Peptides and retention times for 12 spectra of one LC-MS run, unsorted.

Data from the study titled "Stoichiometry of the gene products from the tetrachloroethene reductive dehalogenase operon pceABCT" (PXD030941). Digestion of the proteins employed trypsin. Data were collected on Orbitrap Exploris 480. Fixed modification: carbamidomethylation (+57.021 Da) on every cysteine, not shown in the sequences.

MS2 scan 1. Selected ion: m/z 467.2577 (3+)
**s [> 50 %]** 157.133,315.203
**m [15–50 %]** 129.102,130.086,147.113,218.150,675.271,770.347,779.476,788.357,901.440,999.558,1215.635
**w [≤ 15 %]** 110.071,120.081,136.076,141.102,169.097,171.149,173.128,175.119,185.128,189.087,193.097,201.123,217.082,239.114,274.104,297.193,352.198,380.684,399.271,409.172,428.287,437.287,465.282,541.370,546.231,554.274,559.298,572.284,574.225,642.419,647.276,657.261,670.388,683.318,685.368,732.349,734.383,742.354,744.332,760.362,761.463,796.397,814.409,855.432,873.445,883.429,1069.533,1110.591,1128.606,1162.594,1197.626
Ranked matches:
1) AISEGYHTLIPAK, confident, 99%
Assigned peaks: 147.113 = y1+, 218.150 = y2+, 315.203 = y3+, 428.287 = y4+, 541.370 = y5+, 642.419 = y6+, 779.476 = y7+, 999.558 = y9+, 1128.606 = y10+, 1215.635 = y11+, 185.128 = b2+, 129.102 = y1-H2O+, 130.086 = y1-NH3+, 201.123 = y2-NH3+, 297.193 = y3-H2O+, 761.463 = y7-H2O+, 1110.591 = y10-H2O+, 1197.626 = y11-H2O+, 157.133 = a2+, 141.102 = internal PA-CO, 169.097 = internal PA, 189.087 = internal SE-CO, 217.082 = internal SE, 239.114 = internal HT, 274.104 = internal SEG, 352.198 = internal HTL, 465.282 = internal HTLI, 110.071 = H immonium, 136.076 = Y immonium
RT: 51.6 min

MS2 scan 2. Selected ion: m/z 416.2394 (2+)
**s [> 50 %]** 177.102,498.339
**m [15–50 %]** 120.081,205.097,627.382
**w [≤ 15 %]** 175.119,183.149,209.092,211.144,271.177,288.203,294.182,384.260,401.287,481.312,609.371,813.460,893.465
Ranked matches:
1) GFEPLLR, confident, 99%
Assigned peaks: 175.119 = y1+, 288.203 = y2+, 401.287 = y3+, 498.339 = y4+, 627.382 = y5+, 205.097 = b2+, 271.177 = y2-NH3+, 384.260 = y3-NH3+, 481.312 = y4-NH3+, 609.371 = y5-H2O+, 177.102 = a2+, 183.149 = internal PL-CO, 211.144 = internal PL, 120.081 = F immonium
RT: 57.6 min

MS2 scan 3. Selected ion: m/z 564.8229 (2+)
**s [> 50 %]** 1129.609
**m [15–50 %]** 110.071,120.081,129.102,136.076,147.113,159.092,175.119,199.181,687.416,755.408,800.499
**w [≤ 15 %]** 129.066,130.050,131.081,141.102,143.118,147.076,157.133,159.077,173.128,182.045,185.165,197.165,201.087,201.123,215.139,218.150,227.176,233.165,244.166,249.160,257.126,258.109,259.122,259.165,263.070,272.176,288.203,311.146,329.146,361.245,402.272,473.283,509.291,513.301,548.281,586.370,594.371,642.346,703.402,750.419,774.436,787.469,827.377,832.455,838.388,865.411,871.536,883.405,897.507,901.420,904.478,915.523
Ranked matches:
1) AGEAITLGIQR, confident, 99%
Assigned peaks: 175.119 = y1+, 473.283 = y4+, 586.370 = y5+, 687.416 = y6+, 800.499 = y7+, 871.536 = y8+, 129.066 = b2+, 258.109 = b3+, 329.146 = b4+
RT: 55.0 min

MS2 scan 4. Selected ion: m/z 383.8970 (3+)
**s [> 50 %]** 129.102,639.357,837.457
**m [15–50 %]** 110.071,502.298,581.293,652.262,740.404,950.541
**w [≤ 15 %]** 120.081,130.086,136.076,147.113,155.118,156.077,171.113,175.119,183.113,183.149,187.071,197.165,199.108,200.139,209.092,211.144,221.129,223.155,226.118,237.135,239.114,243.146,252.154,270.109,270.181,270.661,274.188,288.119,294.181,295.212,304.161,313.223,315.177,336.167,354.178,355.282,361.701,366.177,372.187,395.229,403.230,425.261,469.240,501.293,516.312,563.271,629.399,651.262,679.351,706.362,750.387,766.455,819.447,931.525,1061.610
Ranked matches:
1) AKLPTHVEVR, confident, 99%
Assigned peaks: 175.119 = y1+, 274.188 = y2+, 403.230 = y3+, 502.298 = y4+, 639.357 = y5+, 740.404 = y6+, 837.457 = y7+, 950.541 = y8+, 200.139 = b2+, 313.223 = b3+, 361.701 = y6-H2O++, 819.447 = y7-H2O+, 1061.610 = y9-NH3+, 183.113 = b2-NH3+, 295.212 = b3-H2O+, 171.113 = internal PT-CO, 183.149 = internal LP-CO, 199.108 = internal PT, 211.144 = internal LP, 237.135 = internal HV, 239.114 = internal TH, 336.167 = internal PTH, 366.177 = internal HVE, 110.071 = H immonium
RT: 40.5 min

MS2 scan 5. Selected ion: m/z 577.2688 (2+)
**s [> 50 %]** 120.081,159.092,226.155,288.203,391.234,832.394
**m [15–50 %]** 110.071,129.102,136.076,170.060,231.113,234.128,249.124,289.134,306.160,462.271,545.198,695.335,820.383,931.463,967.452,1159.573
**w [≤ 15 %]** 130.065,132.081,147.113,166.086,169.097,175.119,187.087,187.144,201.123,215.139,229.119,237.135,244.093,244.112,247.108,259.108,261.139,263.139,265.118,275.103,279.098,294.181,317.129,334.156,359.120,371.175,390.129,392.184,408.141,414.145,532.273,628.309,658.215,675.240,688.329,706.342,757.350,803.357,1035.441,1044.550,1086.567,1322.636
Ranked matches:
1) WFNEDAPKF, confident, 99%
Assigned peaks: 166.086 = y1+, 294.181 = y2+, 391.234 = y3+, 462.271 = y4+, 706.342 = y6+, 820.383 = y7+, 967.452 = y8+, 334.156 = b2+, 688.329 = y6-H2O+, 803.357 = y7-NH3+, 675.240 = b5-NH3+, 306.160 = a2+, 359.120 = internal NED, 120.081 = F immonium, 159.092 = W immonium
RT: 61.2 min

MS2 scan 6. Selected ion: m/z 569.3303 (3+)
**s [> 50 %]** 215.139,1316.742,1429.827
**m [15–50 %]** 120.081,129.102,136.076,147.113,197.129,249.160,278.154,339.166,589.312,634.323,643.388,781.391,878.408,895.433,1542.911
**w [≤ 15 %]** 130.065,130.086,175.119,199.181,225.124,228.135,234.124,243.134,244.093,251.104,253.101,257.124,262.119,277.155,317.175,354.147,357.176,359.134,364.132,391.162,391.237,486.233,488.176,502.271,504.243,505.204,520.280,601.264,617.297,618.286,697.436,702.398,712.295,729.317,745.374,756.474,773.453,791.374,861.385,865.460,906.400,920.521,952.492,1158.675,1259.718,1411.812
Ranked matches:
1) YLLGTSFARPLIAQR, confident, 99%
Assigned peaks: 175.119 = y1+, 697.436 = y6+, 1158.675 = y10+, 1259.718 = y11+, 1316.742 = y12+, 1429.827 = y13+, 1542.911 = y14+, 277.155 = b2+, 1411.812 = y13-H2O+, 249.160 = a2+, 120.081 = F immonium, 136.076 = Y immonium
RT: 63.1 min

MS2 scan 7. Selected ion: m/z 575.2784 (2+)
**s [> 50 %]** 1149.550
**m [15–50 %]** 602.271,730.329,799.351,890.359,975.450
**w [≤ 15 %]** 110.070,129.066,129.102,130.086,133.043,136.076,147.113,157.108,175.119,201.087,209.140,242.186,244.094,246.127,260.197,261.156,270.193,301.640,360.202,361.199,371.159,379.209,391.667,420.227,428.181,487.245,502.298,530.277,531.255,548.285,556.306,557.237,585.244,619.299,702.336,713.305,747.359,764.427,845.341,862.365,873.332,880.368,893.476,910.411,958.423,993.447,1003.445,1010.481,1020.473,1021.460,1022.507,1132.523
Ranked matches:
1) RIGCDQCLK, confident, 99%
Assigned peaks: 147.113 = y1+, 260.197 = y2+, 420.227 = y3+, 548.285 = y4+, 880.368 = y7+, 993.447 = y8+, 270.193 = b2+, 487.245 = b4+, 602.271 = b5+, 301.640 = b5++, 730.329 = b6+, 890.359 = b7+, 1003.445 = b8+, 129.102 = y1-H2O+, 130.086 = y1-NH3+, 242.186 = y2-H2O+, 530.277 = y4-H2O+, 531.255 = y4-NH3+, 585.244 = b5-NH3+, 713.305 = b6-NH3+, 873.332 = b7-NH3+, 702.336 = a6+, 862.365 = a7+, 975.450 = a8+, 1149.550 = prec+, 244.094 = internal DQ, 133.043 = C(cam) immonium
RT: 34.9 min

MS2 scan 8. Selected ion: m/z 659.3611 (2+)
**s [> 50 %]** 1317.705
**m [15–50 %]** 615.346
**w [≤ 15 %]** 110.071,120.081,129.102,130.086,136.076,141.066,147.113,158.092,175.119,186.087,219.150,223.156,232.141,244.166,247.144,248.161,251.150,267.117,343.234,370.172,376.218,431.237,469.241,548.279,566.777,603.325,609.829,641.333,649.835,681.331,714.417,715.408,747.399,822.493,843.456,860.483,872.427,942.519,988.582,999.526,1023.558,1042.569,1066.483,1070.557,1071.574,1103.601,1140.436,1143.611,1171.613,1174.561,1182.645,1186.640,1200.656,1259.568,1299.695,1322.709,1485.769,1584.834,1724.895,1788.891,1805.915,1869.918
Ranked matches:
1) VFAERPIEGATK, confident, 99%
Assigned peaks: 147.113 = y1+, 248.161 = y2+, 376.218 = y4+, 715.408 = y7+, 1071.574 = y10+, 609.829 = y11++, 247.144 = b2+, 603.325 = b5+, 942.519 = b8+, 999.526 = b9+, 1070.557 = b10+, 1171.613 = b11+, 129.102 = y1-H2O+, 130.086 = y1-NH3+, 1200.656 = y11-H2O+, 219.150 = a2+, 1042.569 = a10+, 1143.611 = a11+, 120.081 = F immonium
RT: 44.0 min

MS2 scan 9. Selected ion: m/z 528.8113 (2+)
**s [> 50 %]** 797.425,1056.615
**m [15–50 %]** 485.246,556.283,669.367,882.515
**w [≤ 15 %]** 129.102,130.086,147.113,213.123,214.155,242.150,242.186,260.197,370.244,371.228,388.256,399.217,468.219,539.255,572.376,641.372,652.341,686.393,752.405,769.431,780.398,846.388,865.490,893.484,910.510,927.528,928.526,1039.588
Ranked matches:
1) RVNDAIQLK, confident, 99%
Assigned peaks: 147.113 = y1+, 260.197 = y2+, 388.256 = y3+, 572.376 = y5+, 485.246 = b4+, 556.283 = b5+, 669.367 = b6+, 797.425 = b7+, 399.217 = b7++, 910.510 = b8+, 129.102 = y1-H2O+, 130.086 = y1-NH3+, 242.186 = y2-H2O+, 370.244 = y3-H2O+, 371.228 = y3-NH3+, 468.219 = b4-NH3+, 539.255 = b5-NH3+, 652.341 = b6-NH3+, 780.398 = b7-NH3+, 893.484 = b8-NH3+, 641.372 = a6+, 769.431 = a7+, 882.515 = a8+, 1056.615 = prec+, 214.155 = internal IQ-CO, 242.150 = internal IQ
RT: 42.7 min

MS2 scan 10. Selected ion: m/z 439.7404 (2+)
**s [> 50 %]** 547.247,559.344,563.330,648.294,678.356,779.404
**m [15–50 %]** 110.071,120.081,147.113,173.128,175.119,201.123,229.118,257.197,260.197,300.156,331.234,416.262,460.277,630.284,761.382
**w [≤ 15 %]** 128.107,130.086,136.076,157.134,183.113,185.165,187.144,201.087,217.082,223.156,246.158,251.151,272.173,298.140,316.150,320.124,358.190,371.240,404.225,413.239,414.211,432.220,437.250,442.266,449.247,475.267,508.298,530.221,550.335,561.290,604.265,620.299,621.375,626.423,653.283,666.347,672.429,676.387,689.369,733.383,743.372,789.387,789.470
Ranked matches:
1) VTDFGIAR, confident, 99%
Assigned peaks: 175.119 = y1+, 246.158 = y2+, 416.262 = y4+, 563.330 = y5+, 678.356 = y6+, 779.404 = y7+, 201.123 = b2+, 316.150 = b3+, 183.113 = b2-H2O+, 298.140 = b3-H2O+, 173.128 = a2+, 320.124 = internal DFG, 120.081 = F immonium
Likely also present: RTSSDTIVEALK [z=3] - 147.113 = y1+, 260.197 = y2+, 331.234 = y3+, 432.220 = b4+, 460.277 = y4+, 547.247 = b5+, 559.344 = y5+, 648.294 = b6+, 672.429 = y6+, 761.382 = b7+
RT: 50.6 min

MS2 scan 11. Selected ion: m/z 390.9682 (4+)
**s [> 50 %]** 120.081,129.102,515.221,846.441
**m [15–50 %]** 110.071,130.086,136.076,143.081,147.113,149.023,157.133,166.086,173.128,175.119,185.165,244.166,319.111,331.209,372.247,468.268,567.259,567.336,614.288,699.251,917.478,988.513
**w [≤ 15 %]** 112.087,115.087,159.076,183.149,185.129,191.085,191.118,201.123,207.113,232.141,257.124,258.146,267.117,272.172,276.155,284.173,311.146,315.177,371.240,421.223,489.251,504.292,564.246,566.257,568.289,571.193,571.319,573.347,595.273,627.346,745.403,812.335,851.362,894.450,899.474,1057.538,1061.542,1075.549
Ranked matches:
1) FKPISAATGDEIRR, confident, 99%
Assigned peaks: 175.119 = y1+, 745.403 = y6+, 846.441 = y7+, 917.478 = y8+, 1075.549 = y10+, 573.347 = b5+, 988.513 = b10+, 899.474 = y8-H2O+, 1057.538 = y10-H2O+, 627.346 = b6-NH3+, 112.087 = R-NH3 immonium, 120.081 = F immonium
RT: 45.9 min

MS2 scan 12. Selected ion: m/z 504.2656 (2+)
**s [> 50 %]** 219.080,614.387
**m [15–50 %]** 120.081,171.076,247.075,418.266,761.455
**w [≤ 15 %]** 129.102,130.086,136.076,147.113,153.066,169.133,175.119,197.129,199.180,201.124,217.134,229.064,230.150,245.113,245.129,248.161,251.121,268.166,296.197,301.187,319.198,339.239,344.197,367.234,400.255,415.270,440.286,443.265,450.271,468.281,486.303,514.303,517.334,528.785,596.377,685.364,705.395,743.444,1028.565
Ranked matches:
1) DMFPVVATK, confident, 99%
Assigned peaks: 147.113 = y1+, 248.161 = y2+, 319.198 = y3+, 418.266 = y4+, 517.334 = y5+, 614.387 = y6+, 761.455 = y7+, 247.075 = b2+, 129.102 = y1-H2O+, 130.086 = y1-NH3+, 230.150 = y2-H2O+, 301.187 = y3-H2O+, 400.255 = y4-H2O+, 201.124 = y4-NH3++, 596.377 = y6-H2O+, 743.444 = y7-H2O+, 229.064 = b2-H2O+, 219.080 = a2+, 169.133 = internal PV-CO, 197.129 = internal PV, 217.134 = internal FP-CO, 245.129 = internal FP, 296.197 = internal PVV, 344.197 = internal FPV, 367.234 = internal PVVA, 443.265 = internal FPVV, 468.281 = internal PVVAT, 120.081 = F immonium
RT: 59.2 min